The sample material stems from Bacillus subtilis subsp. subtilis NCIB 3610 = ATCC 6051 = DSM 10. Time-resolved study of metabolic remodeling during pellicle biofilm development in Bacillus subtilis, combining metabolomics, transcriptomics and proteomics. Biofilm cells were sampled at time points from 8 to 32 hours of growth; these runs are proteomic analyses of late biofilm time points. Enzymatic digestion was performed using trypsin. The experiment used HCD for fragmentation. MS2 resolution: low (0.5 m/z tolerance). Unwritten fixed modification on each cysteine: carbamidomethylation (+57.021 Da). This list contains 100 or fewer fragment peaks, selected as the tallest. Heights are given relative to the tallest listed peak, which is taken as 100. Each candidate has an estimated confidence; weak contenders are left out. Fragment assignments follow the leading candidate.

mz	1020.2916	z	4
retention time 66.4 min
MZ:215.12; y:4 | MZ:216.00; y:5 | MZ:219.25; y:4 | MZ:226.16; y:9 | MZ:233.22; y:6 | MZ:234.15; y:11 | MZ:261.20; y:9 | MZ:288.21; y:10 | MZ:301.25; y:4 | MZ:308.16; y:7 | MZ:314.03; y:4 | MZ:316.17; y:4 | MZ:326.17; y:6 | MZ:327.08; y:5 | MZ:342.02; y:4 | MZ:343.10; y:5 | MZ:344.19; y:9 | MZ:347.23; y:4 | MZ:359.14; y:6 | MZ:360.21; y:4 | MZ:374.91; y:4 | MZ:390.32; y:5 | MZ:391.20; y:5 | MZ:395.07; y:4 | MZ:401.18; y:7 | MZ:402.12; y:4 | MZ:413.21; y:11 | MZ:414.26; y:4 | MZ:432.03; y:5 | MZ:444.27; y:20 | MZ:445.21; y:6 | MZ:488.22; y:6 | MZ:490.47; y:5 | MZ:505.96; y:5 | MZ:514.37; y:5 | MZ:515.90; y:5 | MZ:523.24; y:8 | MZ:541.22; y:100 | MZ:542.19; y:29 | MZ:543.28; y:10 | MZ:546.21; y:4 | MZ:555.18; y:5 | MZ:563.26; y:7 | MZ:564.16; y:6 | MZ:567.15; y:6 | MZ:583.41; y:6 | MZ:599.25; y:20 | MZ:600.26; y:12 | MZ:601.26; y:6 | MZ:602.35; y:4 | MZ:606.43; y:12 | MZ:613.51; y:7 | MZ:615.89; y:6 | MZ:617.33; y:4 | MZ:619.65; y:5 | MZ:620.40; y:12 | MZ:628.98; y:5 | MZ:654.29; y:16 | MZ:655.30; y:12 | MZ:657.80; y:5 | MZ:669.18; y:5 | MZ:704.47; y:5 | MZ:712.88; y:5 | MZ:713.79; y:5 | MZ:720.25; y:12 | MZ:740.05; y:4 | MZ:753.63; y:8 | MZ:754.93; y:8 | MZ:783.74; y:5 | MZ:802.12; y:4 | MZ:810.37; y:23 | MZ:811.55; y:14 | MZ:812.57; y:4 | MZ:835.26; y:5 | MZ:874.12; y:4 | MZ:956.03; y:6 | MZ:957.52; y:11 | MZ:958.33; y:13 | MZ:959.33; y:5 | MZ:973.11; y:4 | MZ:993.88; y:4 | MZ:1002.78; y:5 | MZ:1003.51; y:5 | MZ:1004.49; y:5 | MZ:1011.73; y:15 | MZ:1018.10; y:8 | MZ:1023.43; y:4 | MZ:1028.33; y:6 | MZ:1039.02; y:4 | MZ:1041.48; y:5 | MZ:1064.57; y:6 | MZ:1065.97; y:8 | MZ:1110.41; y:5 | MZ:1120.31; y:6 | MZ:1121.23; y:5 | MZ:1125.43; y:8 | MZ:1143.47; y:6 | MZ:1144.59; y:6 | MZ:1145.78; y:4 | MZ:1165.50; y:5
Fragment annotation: 234.15 (y2 +SK); 347.23 (y3 +I); 444.27 (y4 +P); 541.22 (y5 +P); 654.29 (y6 +L); 753.63 (y7 +V); 810.37 (y8 +G); 957.52 (y9 +F); 1125.43 (b10); 720.25 (b13^2 +IVT); 1018.10 (b19^2); 523.24 (y5-H2O); 288.21 (b3-H2O); 445.21 (y4 13C); 542.19 (y5 13C); 811.55 (y8 13C)
Sequence: AAYPIHMINNIVTPSM[Oxidation]AGHPSAIVFLTADAFGVLPPISK via the M+1 peak [85%]; or AAYPIHMIDNIVTPSM[Oxidation]AGHPSAIVFLTADAFGVLPPISK [5%]
Modified residues: oxidation on M16; Theoretical neutral mass: 4076.1268 Da; Share of listed intensity explained: 36%; Measured neutral mass: 4077.137 Da (M+1 peak)